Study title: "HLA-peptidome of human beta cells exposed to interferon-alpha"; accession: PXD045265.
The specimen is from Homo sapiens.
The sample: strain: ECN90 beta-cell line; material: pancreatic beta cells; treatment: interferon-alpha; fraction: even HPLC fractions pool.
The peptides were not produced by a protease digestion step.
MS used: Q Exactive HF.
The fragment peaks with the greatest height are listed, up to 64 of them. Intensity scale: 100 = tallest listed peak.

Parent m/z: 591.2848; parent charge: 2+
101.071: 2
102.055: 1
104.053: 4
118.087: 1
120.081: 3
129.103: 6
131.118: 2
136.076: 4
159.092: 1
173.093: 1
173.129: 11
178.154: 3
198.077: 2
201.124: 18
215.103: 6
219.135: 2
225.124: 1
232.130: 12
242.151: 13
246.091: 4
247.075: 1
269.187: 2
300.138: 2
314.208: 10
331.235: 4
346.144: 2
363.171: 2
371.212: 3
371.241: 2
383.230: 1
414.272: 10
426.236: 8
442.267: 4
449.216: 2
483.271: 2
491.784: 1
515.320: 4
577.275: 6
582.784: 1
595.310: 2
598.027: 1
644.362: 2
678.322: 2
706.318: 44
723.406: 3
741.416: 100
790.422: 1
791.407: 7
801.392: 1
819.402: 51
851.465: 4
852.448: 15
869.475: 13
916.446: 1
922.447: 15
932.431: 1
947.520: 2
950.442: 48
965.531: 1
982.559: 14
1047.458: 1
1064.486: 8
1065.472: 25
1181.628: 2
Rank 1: REYQELMNV 0.99
PTMs: none
Intensity explained: 42%
Protein match: Keratin, type II cytoskeletal 8 (KRT8, P05787)
Residues: 372-380
Protein's organism: Homo sapiens
Order not shown by the fragments: R1-Y3
What each peak is: y1 (118.087), y2 (232.130), y3 (363.171), b3 (449.216), b4 (577.275), b5 (706.318), b6 (819.402), b7 (950.442), b8 (1064.486), y2-NH3 (215.103), y3-NH3 (346.144), b6-H2O (801.392), b7-H2O (932.431), b8-NH3 (1047.458), a5 (678.322), a6 (791.407), a7 (922.447), Imm-Q (101.071), Imm-E (102.055), Imm-M (104.053), Imm-Y (136.076)